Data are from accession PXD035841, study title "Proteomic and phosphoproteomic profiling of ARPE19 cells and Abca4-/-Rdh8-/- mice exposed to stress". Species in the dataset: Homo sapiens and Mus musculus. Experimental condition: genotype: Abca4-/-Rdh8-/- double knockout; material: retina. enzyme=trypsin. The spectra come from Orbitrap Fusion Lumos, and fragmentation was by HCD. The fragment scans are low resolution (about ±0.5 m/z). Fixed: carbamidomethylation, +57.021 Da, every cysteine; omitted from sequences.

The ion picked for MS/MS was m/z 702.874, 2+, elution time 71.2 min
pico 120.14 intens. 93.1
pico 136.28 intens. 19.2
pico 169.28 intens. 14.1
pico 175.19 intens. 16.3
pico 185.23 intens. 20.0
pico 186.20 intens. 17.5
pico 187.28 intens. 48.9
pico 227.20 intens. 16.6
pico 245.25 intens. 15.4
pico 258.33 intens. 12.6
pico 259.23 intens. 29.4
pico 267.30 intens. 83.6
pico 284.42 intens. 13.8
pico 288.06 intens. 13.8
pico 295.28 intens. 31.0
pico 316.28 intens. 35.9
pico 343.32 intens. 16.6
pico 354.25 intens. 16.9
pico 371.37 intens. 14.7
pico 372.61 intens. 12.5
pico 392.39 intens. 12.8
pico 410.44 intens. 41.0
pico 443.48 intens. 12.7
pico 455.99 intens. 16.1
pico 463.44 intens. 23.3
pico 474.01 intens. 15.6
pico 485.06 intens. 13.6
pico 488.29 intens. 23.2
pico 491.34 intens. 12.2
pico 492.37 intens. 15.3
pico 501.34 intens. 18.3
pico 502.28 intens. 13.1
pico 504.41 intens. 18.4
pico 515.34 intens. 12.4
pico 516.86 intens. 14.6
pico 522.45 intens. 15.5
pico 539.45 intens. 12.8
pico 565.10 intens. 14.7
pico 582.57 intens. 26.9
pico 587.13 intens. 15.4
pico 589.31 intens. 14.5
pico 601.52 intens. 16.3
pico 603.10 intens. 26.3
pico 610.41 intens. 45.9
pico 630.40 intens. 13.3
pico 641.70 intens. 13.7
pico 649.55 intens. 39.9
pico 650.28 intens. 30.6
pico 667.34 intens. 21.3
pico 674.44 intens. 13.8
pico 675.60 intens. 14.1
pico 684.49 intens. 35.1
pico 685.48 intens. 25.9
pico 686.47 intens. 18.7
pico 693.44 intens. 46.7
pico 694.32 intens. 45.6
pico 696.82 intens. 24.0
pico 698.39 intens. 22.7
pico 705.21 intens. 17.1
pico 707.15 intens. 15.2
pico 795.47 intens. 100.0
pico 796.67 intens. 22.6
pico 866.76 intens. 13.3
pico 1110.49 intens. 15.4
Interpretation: FFDEAPPILLDK (prob. 0.99)
Matched intensity: 32%
Bond coverage: 7 of 11
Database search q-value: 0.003
Neutral mass: 1403.733 Da
Marked peaks:
mz,ion
795.47,y7
267.30,a2
693.44,parent-H2O 2+
610.41,b5
410.44,b3
295.28,b2
488.29,y4
698.39,y6
796.67,y7 isotope
601.52,y5
1110.49,y10
245.25,y2-NH3
866.76,y8
539.45,b4